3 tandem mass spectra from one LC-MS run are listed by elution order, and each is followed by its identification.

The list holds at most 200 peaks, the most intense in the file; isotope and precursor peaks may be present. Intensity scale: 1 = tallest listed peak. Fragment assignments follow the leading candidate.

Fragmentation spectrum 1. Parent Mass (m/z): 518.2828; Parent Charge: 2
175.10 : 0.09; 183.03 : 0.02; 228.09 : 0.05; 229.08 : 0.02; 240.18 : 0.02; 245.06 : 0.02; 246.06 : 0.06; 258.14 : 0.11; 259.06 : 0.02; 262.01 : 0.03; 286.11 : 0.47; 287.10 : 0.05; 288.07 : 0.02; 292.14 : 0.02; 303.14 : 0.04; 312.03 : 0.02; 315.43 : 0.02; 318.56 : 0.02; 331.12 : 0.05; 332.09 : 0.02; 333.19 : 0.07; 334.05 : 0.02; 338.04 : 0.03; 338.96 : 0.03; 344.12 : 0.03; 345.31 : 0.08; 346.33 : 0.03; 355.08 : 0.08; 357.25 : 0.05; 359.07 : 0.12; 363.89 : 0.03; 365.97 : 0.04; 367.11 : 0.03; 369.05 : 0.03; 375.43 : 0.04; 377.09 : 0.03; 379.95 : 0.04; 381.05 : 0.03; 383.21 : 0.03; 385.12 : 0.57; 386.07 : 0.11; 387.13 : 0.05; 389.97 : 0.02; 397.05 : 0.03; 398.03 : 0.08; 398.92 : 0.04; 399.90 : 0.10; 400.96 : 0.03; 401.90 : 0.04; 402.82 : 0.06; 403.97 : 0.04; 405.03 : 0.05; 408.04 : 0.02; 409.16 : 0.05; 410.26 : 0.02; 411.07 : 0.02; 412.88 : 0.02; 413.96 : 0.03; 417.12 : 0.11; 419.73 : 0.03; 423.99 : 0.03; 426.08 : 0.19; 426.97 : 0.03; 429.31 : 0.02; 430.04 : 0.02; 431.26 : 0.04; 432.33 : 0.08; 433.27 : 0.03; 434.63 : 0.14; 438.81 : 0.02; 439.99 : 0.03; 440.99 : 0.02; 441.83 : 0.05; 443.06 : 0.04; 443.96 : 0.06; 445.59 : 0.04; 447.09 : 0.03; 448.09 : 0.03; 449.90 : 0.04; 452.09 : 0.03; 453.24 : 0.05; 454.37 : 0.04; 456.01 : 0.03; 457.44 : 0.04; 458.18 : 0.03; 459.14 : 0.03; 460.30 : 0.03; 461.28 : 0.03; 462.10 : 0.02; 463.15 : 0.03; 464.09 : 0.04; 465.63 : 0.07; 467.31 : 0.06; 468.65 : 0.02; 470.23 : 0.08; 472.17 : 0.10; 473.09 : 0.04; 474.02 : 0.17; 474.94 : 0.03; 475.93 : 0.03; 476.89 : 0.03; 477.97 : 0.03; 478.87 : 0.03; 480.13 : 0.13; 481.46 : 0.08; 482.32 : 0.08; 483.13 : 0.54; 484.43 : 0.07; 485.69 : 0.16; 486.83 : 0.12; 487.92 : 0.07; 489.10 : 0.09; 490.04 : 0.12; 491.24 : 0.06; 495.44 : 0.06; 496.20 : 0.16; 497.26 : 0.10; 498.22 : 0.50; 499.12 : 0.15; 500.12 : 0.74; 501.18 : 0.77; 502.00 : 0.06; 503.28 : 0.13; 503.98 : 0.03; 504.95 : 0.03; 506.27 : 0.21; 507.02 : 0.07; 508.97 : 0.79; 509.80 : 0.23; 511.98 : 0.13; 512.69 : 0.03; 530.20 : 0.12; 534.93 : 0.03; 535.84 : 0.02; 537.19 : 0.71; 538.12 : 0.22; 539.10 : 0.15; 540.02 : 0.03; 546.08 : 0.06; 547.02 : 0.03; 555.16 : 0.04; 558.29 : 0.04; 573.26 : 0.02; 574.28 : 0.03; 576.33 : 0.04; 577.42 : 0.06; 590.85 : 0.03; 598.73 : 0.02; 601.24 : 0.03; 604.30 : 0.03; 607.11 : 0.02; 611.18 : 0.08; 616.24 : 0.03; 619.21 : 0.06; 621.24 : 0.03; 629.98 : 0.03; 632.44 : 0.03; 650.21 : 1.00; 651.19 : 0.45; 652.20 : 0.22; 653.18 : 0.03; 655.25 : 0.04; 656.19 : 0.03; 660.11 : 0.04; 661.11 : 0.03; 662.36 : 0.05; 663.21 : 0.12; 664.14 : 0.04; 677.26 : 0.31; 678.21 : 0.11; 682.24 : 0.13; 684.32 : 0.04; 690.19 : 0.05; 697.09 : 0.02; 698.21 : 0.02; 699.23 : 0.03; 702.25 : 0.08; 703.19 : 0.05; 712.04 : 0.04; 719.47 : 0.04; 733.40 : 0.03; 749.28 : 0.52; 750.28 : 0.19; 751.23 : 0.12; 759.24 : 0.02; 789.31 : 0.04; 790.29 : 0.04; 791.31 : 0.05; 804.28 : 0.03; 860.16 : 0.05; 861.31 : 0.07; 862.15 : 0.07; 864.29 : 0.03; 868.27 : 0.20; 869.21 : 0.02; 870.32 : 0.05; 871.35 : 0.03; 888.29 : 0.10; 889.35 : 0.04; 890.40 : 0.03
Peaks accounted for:
* 246.06 = y2
* 258.14 = a3
* 286.11 = b3
* 333.19 = y3
* 385.12 = b4
* 386.07 = b4 M+1
* 480.13 = y4
* 498.22 = b5
* 499.12 = b5 M+1
* 508.97 = p-H2O++
* 537.19 = y5
* 538.12 = y5 M+1
* 650.21 = y6
* 651.19 = y6 M+1
* 702.25 = b7
* 749.28 = y7
* 750.28 = y7 M+1
* 789.31 = b8
* 888.29 = b9
* 889.35 = b9 M+1
Putative peptide: DGLVLGM[+15.9949]SVK with an M+1 precursor
Conf.: secure, 99%

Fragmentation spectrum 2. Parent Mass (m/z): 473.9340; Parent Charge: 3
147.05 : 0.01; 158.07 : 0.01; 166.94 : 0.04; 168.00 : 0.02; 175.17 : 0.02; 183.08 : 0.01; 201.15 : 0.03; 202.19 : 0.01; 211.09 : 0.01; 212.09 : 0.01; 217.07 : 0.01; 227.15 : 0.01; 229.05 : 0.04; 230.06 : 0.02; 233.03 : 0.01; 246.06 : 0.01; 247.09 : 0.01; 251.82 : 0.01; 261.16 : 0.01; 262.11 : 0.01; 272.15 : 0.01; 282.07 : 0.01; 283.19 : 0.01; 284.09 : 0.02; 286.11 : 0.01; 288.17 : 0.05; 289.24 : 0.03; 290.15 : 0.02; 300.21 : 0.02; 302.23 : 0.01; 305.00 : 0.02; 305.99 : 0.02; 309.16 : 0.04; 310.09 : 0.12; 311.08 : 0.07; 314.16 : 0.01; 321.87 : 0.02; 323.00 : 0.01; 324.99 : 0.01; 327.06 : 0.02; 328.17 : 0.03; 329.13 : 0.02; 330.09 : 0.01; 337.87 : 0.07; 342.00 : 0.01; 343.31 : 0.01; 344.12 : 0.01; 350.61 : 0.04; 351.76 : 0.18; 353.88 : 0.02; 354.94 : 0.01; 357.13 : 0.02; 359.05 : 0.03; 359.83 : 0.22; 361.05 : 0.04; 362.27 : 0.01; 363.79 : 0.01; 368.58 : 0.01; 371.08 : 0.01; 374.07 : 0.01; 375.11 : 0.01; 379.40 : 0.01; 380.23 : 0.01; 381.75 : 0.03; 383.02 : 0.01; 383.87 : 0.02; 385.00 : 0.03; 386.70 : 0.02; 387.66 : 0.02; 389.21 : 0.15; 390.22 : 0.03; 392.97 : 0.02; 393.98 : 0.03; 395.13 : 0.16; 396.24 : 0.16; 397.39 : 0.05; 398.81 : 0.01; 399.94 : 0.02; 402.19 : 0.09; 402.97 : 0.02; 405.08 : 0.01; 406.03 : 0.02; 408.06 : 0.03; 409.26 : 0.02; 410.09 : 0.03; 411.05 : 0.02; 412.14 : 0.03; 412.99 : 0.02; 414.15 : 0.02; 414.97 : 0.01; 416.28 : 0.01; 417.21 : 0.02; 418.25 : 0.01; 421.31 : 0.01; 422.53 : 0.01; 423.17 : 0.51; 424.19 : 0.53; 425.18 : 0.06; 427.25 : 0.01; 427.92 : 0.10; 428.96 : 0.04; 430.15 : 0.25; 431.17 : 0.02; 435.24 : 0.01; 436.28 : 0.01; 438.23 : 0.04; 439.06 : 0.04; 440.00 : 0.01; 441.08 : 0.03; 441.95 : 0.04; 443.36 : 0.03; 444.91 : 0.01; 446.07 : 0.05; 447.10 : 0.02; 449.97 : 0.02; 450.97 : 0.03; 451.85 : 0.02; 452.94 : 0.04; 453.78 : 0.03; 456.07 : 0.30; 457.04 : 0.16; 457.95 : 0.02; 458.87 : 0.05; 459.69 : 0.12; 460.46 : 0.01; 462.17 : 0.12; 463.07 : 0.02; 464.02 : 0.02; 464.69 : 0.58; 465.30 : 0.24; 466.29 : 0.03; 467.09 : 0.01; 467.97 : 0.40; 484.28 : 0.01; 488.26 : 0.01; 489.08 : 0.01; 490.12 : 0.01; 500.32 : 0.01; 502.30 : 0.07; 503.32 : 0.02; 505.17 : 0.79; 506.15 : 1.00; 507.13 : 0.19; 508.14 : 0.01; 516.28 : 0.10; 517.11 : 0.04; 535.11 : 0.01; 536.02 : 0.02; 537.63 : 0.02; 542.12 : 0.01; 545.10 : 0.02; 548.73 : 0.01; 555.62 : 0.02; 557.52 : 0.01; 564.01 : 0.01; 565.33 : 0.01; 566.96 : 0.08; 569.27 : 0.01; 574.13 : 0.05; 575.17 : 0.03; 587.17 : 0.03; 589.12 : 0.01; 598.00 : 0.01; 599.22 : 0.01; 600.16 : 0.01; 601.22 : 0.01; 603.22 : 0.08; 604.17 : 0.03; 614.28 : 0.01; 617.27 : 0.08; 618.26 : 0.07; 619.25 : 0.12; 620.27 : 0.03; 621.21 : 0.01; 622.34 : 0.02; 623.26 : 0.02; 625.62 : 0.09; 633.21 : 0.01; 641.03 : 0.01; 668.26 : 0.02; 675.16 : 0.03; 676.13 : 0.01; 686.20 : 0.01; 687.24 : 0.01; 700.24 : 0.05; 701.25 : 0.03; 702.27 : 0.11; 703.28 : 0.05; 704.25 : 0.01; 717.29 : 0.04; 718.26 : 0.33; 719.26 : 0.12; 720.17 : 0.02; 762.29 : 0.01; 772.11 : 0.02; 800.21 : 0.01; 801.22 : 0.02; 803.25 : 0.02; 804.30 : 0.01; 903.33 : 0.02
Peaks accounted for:
* 175.17 = y1
* 288.17 = y2
* 310.09 = b3-NH3
* 327.06 = b3
* 351.76 = b6++
* 359.83 = y6++
* 389.21 = y3
* 390.22 = y3 M+1
* 402.19 = b7++
* 459.69 = b8++
* 462.17 = a4
* 467.97 = p-H2O+++
* 502.30 = y4
* 503.32 = y4 M+1
* 516.28 = b9++
* 566.96 = b10++
* 603.22 = b5
* 604.17 = b5 M+1
* 617.27 = y5
* 702.27 = b6
* 703.28 = b6 M+1
* 718.26 = y6
* 719.26 = y6 M+1
* 803.25 = b7
* 804.30 = b7 M+1
Putative peptide: KPTM[+31.9898]LVTDLTLR
Conf.: probable, 85%
Close rivals: something unlisted [outside chance, 15%]

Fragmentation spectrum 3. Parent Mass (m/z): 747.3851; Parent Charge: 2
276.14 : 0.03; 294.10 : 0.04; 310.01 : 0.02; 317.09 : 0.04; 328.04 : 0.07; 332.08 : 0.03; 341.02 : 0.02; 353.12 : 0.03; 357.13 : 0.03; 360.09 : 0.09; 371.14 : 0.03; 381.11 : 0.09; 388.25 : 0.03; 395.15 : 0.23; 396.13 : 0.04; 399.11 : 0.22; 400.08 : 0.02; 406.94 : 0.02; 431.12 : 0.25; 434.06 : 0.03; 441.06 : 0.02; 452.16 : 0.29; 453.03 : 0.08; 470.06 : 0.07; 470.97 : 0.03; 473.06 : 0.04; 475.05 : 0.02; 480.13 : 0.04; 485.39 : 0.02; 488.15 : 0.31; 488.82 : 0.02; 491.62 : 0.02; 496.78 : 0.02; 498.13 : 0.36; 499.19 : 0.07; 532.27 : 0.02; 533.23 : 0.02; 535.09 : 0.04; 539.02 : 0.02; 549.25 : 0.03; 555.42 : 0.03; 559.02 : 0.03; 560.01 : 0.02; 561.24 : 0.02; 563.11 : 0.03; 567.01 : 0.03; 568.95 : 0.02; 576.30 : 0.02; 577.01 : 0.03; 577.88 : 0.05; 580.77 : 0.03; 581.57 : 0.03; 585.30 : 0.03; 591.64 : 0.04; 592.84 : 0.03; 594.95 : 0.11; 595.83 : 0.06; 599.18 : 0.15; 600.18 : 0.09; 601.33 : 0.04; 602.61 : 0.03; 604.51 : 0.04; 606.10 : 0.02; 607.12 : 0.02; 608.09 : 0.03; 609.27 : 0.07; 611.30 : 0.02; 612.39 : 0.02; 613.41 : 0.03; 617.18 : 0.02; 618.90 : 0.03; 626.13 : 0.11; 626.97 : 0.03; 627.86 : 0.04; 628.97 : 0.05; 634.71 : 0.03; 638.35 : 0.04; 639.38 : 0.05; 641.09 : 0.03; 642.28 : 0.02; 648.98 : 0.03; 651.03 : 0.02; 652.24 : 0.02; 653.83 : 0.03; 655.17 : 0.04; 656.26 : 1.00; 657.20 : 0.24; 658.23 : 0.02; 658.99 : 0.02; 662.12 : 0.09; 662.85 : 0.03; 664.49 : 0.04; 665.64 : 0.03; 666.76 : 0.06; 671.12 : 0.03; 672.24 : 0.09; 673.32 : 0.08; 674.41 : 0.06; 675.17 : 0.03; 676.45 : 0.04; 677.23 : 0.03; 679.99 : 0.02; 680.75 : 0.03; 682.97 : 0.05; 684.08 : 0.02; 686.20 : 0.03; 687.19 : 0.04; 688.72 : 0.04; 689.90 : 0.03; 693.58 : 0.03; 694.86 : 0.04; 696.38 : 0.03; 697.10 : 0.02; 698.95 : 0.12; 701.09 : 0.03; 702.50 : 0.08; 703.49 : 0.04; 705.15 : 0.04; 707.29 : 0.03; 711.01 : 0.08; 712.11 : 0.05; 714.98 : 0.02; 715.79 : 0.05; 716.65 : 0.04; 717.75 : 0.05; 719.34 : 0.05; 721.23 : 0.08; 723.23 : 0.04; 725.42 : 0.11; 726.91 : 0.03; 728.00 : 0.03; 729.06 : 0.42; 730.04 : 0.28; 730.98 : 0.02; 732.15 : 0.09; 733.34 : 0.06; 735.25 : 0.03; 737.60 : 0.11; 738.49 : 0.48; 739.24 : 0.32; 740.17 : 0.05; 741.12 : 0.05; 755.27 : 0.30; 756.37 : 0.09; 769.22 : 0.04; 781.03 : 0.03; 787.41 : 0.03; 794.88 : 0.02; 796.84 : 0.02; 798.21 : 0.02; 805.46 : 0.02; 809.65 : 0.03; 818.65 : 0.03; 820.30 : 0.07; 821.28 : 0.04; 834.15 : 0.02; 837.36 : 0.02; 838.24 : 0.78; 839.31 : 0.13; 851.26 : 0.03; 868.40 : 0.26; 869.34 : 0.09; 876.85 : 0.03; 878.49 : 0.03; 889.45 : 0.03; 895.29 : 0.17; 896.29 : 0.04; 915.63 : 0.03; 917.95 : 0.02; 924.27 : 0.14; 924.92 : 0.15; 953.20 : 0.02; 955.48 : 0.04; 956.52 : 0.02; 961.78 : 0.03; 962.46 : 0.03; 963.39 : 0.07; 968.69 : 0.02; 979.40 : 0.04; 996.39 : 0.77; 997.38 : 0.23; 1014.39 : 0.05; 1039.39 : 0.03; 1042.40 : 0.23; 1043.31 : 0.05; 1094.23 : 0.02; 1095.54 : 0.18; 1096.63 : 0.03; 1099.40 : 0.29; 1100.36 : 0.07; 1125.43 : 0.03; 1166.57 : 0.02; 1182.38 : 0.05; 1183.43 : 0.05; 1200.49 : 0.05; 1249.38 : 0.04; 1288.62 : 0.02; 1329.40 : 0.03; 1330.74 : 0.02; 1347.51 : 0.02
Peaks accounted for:
* 294.10 = y2
* 310.01 = b3-H2O
* 328.04 = b3
* 381.11 = b4-H2O
* 395.15 = y3
* 396.13 = y3 M+1
* 399.11 = b4
* 400.08 = b4 M+1
* 452.16 = y4
* 453.03 = y4 M+1
* 480.13 = b5-H2O
* 498.13 = b5
* 499.19 = b5 M+1
* 599.18 = y5
* 626.13 = b6
* 626.97 = b6 M+1
* 656.26 = y6
* 657.20 = y6 M+1
* 721.23 = b7-H2O
* 738.49 = p-H2O++
* 739.24 = b7
* 740.17 = b7 M+1
* 755.27 = y7
* 756.37 = y7 M+1
* 820.30 = b8-H2O
* 838.24 = b8
* 839.31 = b8 M+1
* 868.40 = y8
* 869.34 = y8 M+1
* 895.29 = b9
* 896.29 = b9 M+1
* 996.39 = y9
* 997.38 = y9 M+1
* 1042.40 = b10
* 1043.31 = b10 M+1
* 1095.54 = y10
* 1096.63 = y10 M+1
* 1099.40 = b11
* 1100.36 = b11 M+1
* 1166.57 = y11
* 1183.43 = b12-NH3
* 1200.49 = b12
* 1347.51 = b13
Putative peptide: [+26.0157]-EGDAVQLVGFGTFK
Conf.: probable, 85%
Close rivals: something unlisted [outside chance, 15%]

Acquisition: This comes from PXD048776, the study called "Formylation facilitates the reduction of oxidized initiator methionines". Organism of origin: Escherichia coli. The peptides result from digestion with trypsin. The technique used to fragment the peptides was CID. MS2 resolution: low (0.5 m/z tolerance).